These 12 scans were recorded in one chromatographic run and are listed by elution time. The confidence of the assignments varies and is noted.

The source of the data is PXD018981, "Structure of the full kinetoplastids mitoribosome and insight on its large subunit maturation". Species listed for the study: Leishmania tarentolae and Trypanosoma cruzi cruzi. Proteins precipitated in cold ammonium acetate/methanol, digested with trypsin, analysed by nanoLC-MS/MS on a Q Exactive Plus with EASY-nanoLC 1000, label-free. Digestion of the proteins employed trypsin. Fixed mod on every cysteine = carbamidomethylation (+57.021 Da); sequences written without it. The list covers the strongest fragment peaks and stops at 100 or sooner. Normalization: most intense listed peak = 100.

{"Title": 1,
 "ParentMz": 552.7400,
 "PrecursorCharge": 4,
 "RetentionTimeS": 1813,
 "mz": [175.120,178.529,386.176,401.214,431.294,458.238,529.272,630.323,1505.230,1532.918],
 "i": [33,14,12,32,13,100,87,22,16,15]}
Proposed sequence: NRDM[+15.9949]SDNHKGEDYTAGPER, strong
Matched intensity: 83%
Neutral mass: 2206.931 Da
Fragment matches:
175.120: y1
401.214: y3
458.238: y4
529.272: y5
630.323: y6
386.176: b3

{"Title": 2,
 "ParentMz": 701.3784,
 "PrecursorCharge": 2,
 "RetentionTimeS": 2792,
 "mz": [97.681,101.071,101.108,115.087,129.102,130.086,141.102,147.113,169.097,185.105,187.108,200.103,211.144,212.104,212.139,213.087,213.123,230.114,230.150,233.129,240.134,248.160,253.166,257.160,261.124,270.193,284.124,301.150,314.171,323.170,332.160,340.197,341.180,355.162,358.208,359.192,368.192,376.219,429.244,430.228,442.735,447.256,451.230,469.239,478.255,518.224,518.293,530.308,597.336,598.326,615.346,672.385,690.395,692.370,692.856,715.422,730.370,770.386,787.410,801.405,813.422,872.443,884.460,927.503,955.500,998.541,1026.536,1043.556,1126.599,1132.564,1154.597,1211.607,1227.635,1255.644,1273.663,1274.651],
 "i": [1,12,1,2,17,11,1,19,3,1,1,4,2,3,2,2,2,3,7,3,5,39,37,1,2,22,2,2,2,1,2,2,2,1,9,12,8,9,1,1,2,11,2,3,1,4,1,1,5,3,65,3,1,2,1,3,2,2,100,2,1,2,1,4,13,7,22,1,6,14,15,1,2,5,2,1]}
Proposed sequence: LRPYAADPAAQTK, very strong
Matched intensity: 93%
Neutral mass: 1400.742 Da
Fragment matches:
147.113: y1
248.160: y2
376.219: y3
447.256: y4
518.293: y5
615.346: y6
730.370: y7
801.405: y8
872.443: y9
1132.564: y11
270.193: b2
530.308: b4
672.385: b6
787.410: b7
884.460: b8
442.735: b8^2+
955.500: b9
478.255: b9^2+
1026.536: b10
1154.597: b11
1255.644: b12
129.102: y1-H2O
130.086: y1-NH3
230.150: y2-H2O
358.208: y3-H2O
359.192: y3-NH3
429.244: y4-H2O
430.228: y4-NH3
597.336: y6-H2O
253.166: b2-NH3
770.386: b7-NH3
927.503: a9
998.541: a10
1126.599: a11
692.370: p-H2O^2+
141.102: internal PA-CO
169.097: internal PA
200.103: internal AQ
212.104: internal QT-H2O
213.087: internal DP
230.114: internal QT
233.129: internal PY-CO
240.134: internal PAA
261.124: internal PY
284.124: internal ADP
301.150: internal AQT
332.160: internal PYA
355.162: internal AADP
368.192: internal PAAQ
469.239: internal PAAQT
518.224: internal PYAAD
101.071: immonium Q
101.108: immonium K

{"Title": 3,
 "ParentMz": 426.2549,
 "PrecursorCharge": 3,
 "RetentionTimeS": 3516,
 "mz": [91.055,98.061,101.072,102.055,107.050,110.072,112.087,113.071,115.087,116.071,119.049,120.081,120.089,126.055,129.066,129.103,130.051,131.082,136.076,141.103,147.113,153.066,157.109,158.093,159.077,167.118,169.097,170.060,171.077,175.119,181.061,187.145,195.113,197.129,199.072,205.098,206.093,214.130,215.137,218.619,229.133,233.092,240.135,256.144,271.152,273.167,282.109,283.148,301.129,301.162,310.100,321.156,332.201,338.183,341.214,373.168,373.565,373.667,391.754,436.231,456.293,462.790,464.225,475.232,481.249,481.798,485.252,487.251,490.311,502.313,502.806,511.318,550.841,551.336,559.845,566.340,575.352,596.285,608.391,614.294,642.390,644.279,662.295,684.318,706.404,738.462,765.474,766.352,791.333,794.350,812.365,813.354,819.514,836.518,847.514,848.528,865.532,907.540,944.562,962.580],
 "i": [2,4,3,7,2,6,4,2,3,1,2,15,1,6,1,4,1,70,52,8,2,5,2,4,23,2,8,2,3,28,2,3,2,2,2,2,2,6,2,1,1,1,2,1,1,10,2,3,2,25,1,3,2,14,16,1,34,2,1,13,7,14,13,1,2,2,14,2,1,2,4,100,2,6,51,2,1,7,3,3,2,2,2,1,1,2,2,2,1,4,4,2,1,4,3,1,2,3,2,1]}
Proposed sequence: SAPPAAGLRPLAR, very strong
Matched intensity: 56%
Neutral mass: 1275.743 Da
Fragment matches:
175.119: y1
456.293: y4
391.754: y7^2+
462.790: y9^2+
511.318: y10^2+
341.214: y10^3+
559.845: y11^2+
373.565: y11^3+
159.077: b2
157.109: y1-H2O
158.093: y1-NH3
229.133: y2-NH3
765.474: y7-NH3
836.518: y8-NH3
502.806: y10-NH3^2+
551.336: y11-NH3^2+
131.082: a2
101.072: internal AG-CO
129.066: internal AG
141.103: internal AP-CO
167.118: internal PP-CO
169.097: internal AP
195.113: internal PP
240.135: internal PAA
566.340: internal PAAGLR
112.087: immonium R-NH3

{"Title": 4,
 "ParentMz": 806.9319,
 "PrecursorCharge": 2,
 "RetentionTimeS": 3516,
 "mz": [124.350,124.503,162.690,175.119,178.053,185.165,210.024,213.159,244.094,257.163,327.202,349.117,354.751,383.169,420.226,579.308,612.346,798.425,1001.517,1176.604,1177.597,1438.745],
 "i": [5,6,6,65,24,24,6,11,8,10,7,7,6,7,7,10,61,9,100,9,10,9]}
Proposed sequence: VLNERPPQNQYVR, very strong
Matched intensity: 81%
Neutral mass: 1611.849 Da
Fragment matches:
175.119: y1
1001.517: y8
579.308: y9^2+
213.159: b2
327.202: b3
612.346: b5
1176.604: b10
1438.745: b12
257.163: y2-NH3
420.226: y3-NH3
185.165: a2
798.425: p-NH3^2+
244.094: internal NE

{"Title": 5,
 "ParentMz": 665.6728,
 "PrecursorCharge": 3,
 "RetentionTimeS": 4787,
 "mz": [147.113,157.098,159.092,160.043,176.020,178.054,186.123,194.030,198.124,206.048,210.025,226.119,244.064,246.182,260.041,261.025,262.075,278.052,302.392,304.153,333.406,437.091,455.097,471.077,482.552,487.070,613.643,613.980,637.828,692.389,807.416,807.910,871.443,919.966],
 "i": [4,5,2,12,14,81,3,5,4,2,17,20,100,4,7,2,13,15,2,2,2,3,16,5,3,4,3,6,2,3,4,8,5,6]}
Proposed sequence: GVPQSDGERLSWVNSHVK, strong
Matched intensity: 10%
Neutral mass: 1993.997 Da
Fragment matches:
147.113: y1
246.182: y2
807.416: y14^2+
871.443: y15^2+
919.966: y16^2+
613.643: y16^3+
157.098: b2
159.092: immonium W
613.980: y16^3+ 13C

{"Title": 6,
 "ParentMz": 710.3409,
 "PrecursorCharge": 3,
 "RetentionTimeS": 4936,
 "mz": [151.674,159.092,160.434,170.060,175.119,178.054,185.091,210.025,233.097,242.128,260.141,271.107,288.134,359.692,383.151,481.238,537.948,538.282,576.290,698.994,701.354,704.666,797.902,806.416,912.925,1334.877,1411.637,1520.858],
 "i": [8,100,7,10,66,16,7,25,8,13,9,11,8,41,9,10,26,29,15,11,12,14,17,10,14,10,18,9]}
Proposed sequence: WTDDPIRFHQDNICRR, strong
Matched intensity: 63%
Neutral mass: 2128.001 Da
Fragment matches:
175.119: y1
359.692: y5^2+
481.238: y7^2+
701.354: y10^2+
806.416: y12^2+
576.290: y13^3+
288.134: b2
1411.637: b11
797.902: y12-NH3^2+
912.925: y14-NH3^2+
260.141: a2
704.666: p-NH3^3+
159.092: immonium W

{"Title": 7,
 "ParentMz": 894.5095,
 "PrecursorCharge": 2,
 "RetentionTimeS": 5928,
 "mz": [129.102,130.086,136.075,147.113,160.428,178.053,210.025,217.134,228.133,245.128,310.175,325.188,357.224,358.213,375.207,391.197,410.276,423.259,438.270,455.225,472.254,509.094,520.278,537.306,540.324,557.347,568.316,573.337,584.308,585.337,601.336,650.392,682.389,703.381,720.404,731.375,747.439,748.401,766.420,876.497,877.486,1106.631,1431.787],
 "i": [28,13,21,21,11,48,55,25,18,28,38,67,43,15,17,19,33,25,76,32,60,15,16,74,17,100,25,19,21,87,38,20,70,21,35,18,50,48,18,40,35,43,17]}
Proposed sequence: SLRPLDRQTIFNSIK, weak
Neutral mass: 1787.004 Da
Fragment matches:
147.113: y1
1106.631: y9
1431.787: y12
357.224: b3
682.389: b6
129.102: y1-H2O
130.086: y1-NH3

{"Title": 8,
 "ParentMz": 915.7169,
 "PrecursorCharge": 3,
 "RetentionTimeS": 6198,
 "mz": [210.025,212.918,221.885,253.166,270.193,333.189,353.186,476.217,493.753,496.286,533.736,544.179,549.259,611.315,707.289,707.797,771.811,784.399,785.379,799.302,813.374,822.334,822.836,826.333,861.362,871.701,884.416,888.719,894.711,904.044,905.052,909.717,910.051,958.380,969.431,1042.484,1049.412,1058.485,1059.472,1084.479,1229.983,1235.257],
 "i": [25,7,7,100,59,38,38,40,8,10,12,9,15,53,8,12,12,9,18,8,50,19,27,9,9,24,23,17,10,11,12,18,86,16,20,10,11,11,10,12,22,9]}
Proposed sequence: IRPEDSDAWTESM[+15.9949]EDM[+15.9949]DRSESAR, moderate or IRPEDSDAW[+15.9949]TESM[+15.9949]EDMDRSESAR, very weak
Too few site-determining ions to place the modification firmly.
Neutral mass: 2744.129 Da
Fragment matches, assuming the first:
333.189: y3
549.259: y5
353.186: y6^2+
270.193: b2
496.286: b4
611.315: b5
813.374: b7
884.416: b8
958.380: y16-NH3^2+
1229.983: y21-NH3^2+
253.166: b2-NH3
785.379: a7
909.717: p-H2O^3+
910.051: p-NH3^3+

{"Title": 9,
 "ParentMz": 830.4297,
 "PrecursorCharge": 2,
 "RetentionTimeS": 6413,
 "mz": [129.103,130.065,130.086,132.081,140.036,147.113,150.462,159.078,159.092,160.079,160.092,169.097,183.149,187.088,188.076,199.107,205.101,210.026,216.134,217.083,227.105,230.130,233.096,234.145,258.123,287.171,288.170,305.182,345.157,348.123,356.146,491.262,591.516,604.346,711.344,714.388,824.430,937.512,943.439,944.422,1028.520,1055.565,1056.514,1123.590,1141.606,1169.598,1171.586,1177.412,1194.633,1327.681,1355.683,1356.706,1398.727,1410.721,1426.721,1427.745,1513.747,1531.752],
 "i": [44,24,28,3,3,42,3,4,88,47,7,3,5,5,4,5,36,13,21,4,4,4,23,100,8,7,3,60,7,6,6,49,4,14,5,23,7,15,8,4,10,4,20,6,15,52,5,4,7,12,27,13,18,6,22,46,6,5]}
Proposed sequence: MTPEERAQLLWASK, very strong
Matched intensity: 75%
Neutral mass: 1658.845 Da
Fragment matches:
147.113: y1
234.145: y2
305.182: y3
491.262: y4
604.346: y5
714.388: y12^2+
233.096: b2
943.439: b8
1056.514: b9
1169.598: b10
1355.683: b11
1426.721: b12
1513.747: b13
129.103: y1-H2O
130.086: y1-NH3
216.134: y2-H2O
287.171: y3-H2O
205.101: a2
1028.520: a9
1141.606: a10
1327.681: a11
1398.727: a12
159.078: internal AS
199.107: internal TP
227.105: internal PE
230.130: internal WA-CO
258.123: internal WA
345.157: internal WAS
356.146: internal PEE
711.344: internal PEERAQ
159.092: immonium W

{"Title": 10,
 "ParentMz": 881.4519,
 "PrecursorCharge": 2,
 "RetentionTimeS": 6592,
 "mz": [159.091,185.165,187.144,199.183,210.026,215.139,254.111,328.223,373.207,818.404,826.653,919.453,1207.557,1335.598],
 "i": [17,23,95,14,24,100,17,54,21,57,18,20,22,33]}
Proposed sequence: TLLVEDTATPFSNPEK, strong
Matched intensity: 74%
Neutral mass: 1760.889 Da
Fragment matches:
373.207: y3
818.404: y7
919.453: y8
1335.598: y12
215.139: b2
328.223: b3
187.144: a2

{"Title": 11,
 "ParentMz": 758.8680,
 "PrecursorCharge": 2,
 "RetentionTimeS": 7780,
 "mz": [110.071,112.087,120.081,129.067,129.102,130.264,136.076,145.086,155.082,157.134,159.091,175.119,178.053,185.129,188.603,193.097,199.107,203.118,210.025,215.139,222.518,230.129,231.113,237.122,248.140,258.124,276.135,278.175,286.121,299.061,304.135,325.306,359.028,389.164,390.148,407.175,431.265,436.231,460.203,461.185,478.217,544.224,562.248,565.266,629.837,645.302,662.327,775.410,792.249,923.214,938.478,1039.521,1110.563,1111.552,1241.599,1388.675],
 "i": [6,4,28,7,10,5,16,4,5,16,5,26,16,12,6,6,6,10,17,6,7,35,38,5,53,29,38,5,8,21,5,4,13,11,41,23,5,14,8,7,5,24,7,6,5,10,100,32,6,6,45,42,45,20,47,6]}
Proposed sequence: QFMATYLPEFNR, very strong
Matched intensity: 65%
Neutral mass: 1515.721 Da
Fragment matches:
175.119: y1
436.231: y3
662.327: y5
775.410: y6
938.478: y7
1039.521: y8
1110.563: y9
1241.599: y10
1388.675: y11
276.135: b2
407.175: b3
478.217: b4
645.302: y5-NH3
258.124: b2-H2O
389.164: b3-H2O
390.148: b3-NH3
460.203: b4-H2O
461.185: b4-NH3
248.140: a2
286.121: internal MAT-H2O
304.135: internal MAT
112.087: immonium R-NH3
120.081: immonium F
136.076: immonium Y

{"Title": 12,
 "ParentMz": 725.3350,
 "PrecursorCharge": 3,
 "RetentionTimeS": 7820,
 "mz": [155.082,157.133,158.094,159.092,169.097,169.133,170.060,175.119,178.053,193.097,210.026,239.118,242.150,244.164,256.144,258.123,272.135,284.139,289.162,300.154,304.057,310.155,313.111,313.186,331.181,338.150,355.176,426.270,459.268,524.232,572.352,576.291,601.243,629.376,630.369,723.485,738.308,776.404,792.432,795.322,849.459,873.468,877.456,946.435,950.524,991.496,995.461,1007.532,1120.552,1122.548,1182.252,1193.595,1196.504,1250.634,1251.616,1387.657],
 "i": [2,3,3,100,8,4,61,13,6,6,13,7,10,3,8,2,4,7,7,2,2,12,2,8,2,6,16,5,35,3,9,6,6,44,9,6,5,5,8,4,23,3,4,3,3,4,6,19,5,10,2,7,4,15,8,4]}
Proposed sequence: WPAWMDHGADGTGYGIGLNR, very strong
Matched intensity: 61%
Neutral mass: 2172.983 Da
Fragment matches:
175.119: y1
289.162: y2
459.268: y4
572.352: y5
629.376: y6
792.432: y7
849.459: y8
950.524: y9
1007.532: y10
1122.548: y11
1193.595: y12
1250.634: y13
1387.657: y14
284.139: b2
355.176: b3
158.094: y1-NH3
272.135: y2-NH3
256.144: a2
169.097: internal PA
258.123: internal AW
601.243: internal PAWMD
738.308: internal PAWMDH
159.092: immonium W
Probably mixed in: IQAIIADNTIENTSLSQWR, 3+, precursor 725.05. Ions: b2 242.150, b3 313.186, b4 426.270, y4 576.291, y6 776.404, y7 877.456, y8 991.496